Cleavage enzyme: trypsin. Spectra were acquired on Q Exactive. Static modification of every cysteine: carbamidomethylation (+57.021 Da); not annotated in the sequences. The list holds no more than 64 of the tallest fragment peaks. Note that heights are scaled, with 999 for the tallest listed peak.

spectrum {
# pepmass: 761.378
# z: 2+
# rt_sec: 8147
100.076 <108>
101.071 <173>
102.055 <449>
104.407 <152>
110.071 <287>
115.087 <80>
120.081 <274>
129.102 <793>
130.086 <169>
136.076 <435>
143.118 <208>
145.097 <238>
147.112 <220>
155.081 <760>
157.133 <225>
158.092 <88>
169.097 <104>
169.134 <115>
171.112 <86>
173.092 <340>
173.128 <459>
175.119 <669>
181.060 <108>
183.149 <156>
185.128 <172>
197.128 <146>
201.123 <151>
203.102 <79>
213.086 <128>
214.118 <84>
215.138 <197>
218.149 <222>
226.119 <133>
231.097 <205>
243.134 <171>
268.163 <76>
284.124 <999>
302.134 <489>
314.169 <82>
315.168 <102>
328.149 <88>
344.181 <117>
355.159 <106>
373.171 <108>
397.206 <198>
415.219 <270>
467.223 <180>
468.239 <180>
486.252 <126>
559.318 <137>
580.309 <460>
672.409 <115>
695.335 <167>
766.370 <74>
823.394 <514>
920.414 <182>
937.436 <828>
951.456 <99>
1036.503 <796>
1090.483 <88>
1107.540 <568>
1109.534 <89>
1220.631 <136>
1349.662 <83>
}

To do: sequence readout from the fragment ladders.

The uncharged mass of the precursor at m/z 761.378 (2+) is 1520.741 Da.

With water plus a proton (19.018) as the starting point, the y ladder from the C-terminus reads:
y1 175.119: +156.101 = R
y3 467.223: +292.104 = tentatively E + Y, order unknown
y4 580.309: +113.086 = L/I
y5 695.335: +115.026 = D
y6 766.370: +71.035 = A
y7 823.394: +57.024 = G
y8 937.436: +114.042 = N
y9 1036.503: +99.067 = V
y10 1107.540: +71.037 = A
y11 1220.631: +113.091 = L/I
y12 1349.662: +129.031 = E
Step from the final y ion to the whole peptide (MH+): 172.09 = tentatively A + T, order unknown

b fragments, read from the N-terminus, starting with one proton (1.007):
b2 173.092: +172.085 = tentatively A + T, order unknown
b3 302.134: +129.042 = E
b4 415.219: +113.085 = L/I
b5 486.252: +71.033 = A

From these steps alone: {172.085}ELAVNGADL{292.104}R. Each L may be isoleucine.

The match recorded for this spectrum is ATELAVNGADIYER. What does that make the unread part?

172.085 = AT (calculated 172.085)
292.104 = YE (calculated 292.106)
Whole peptide: calculated 1520.747 Da, measured 1520.741.

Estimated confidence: 0.99
Interpreted peaks: 175.119 -> y1+; 467.223 -> y3+; 580.309 -> y4+; 695.335 -> y5+; 766.370 -> y6+; 823.394 -> y7+; 937.436 -> y8+; 1036.503 -> y9+; 1107.540 -> y10+; 1220.631 -> y11+; 1349.662 -> y12+; 173.092 -> b2+; 302.134 -> b3+; 415.219 -> b4+; 486.252 -> b5+; 158.092 -> y1-NH3+; 920.414 -> y8-NH3+; 155.081 -> b2-H2O+; 284.124 -> b3-H2O+; 397.206 -> b4-H2O+; 145.097 -> a2+; 143.118 -> internal AV-CO; 157.133 -> internal LA-CO; 171.112 -> internal AV; 185.128 -> internal LA; 203.102 -> internal TE-CO; 213.086 -> internal TE-H2O; 214.118 -> internal VN; 215.138 -> internal EL-CO; 231.097 -> internal TE; 243.134 -> internal EL; 314.169 -> internal ELA; 344.181 -> internal TEL; 102.055 -> immonium E; 136.076 -> immonium Y